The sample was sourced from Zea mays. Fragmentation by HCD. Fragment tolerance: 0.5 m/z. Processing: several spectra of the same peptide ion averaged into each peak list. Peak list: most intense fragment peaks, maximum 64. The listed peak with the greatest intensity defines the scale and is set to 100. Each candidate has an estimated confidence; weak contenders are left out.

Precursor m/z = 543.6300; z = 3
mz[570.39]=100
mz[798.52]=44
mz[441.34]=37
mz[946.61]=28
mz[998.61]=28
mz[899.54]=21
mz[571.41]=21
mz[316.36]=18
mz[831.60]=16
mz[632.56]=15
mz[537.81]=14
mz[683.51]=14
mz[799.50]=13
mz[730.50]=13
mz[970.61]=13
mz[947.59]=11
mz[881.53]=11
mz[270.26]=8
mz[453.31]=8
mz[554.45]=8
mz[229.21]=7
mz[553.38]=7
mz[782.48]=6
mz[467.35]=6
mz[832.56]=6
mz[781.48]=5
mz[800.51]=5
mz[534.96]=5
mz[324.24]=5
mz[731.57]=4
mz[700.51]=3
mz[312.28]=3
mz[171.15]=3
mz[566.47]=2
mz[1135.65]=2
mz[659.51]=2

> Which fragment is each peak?
y6+ = 730.50 | y7+ +T = 831.60 | y8+ +D = 946.61 | b2+ +RI = 270.26 | b4+ +GN = 441.34 | b5+ +E = 570.39 | b6+ +L = 683.51 | b7+ +D = 798.52 | b8+ +T = 899.54 | b9+ +V = 998.61 | b10+ +H = 1135.65 | b5-NH3+ = 553.38 | b7-NH3+ = 781.48 | b8-H2O+ = 881.53 | a9+ = 970.61 | y5++ or y8+++ = 316.36 | parent-H2O+++ = 537.81 | b5+ isotope = 571.41 | y6+ isotope = 731.57 | b7+ isotope = 799.50 | y7+ isotope = 832.56 | y8+ isotope = 947.59

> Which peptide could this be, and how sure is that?
RIGNELDTVHFSLK
ID confidence: very high

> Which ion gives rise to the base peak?
m/z 570.39 is due to b5+, that is, the first 5 residues (RIGNE), charge 1+.

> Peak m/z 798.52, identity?
For m/z 798.52, the assignment is b7+: the first 7 residues (RIGNELD), charge 1+.